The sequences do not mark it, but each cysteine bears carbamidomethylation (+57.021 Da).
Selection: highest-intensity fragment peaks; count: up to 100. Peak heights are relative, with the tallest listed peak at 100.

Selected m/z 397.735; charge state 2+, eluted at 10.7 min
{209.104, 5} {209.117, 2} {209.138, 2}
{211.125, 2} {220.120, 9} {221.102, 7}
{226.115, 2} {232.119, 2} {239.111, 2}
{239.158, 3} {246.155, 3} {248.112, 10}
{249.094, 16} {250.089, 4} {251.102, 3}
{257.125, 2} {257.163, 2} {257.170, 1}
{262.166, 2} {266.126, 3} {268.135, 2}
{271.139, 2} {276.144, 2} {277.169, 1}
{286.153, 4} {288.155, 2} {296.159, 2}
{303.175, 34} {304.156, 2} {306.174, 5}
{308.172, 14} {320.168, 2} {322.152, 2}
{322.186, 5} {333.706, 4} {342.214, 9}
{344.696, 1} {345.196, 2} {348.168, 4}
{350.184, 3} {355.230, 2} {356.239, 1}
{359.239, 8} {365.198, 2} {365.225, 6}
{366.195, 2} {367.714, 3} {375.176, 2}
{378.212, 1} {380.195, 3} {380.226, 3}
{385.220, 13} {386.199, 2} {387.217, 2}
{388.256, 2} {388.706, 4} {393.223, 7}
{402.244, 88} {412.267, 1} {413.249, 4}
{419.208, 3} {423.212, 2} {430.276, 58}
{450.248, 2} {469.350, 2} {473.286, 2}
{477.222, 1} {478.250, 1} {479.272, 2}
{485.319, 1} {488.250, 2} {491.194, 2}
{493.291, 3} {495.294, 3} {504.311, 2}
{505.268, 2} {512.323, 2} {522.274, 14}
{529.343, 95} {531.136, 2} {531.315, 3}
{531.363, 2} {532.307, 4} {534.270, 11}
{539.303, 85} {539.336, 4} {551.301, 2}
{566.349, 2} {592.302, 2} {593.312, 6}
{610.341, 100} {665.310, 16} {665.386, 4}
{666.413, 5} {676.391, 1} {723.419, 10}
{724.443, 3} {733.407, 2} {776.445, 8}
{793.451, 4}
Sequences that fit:
* ALAHVGAR, probability 95%
Mods: none
Monoisotopic mass: 793.4559 Da
Organism: Caulobacter vibrioides
Measured neutral mass: 793.455 Da
Order taken from the database: A7-R8
Explained peaks: 246.155: y2; 303.175: y3; 402.244: y4; 539.303: y5; 610.341: y6; 723.419: y7; 393.223: b4; 286.153: y3-NH3; 385.220: y4-NH3; 522.274: y5-NH3; 593.312: y6-NH3; 365.225: a4; 209.104: AH internal; 308.172: AHV internal; 322.186: LAH internal

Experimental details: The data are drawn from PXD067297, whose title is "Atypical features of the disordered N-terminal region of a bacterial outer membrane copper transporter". Origin (species): Caulobacter vibrioides NA1000. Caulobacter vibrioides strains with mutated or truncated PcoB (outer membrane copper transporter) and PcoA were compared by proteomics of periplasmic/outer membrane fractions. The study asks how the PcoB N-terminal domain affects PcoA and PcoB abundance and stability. Conditions of this sample: strain: NA1000; medium: PYE. Enzyme: trypsin. Spectra from timsTOF Pro.